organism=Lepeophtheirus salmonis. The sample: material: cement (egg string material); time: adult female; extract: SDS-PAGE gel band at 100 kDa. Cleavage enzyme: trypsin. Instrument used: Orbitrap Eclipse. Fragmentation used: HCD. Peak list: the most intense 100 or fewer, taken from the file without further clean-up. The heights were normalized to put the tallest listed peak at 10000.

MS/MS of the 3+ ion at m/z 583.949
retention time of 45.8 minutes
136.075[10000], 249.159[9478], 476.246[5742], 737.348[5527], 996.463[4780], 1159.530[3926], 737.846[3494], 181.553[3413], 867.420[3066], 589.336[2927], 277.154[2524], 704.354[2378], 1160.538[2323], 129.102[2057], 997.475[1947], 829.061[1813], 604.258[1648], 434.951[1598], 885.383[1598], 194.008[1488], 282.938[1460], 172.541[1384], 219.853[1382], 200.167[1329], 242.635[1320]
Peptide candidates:
- YLADKYEYDITEAR: 99%
PTMs: none | Calculated mass: 1748.8257 Da | Share of listed intensity explained: 71% | Cleavages seen: 7 of 13 | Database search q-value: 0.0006 | Neutral mass: 1748.825 Da | Order not shown by the fragments: Y1-L2, A3-K5, T11-R14
Ions assigned:
y4: 476.246
y5: 589.336
y6: 704.354
y7: 867.420
y8: 996.463
y9: 1159.530
y12^2: 737.348
b2: 277.154
a2: 249.159
imm Y: 136.075
y12^2+i: 737.846
y9+i: 1160.538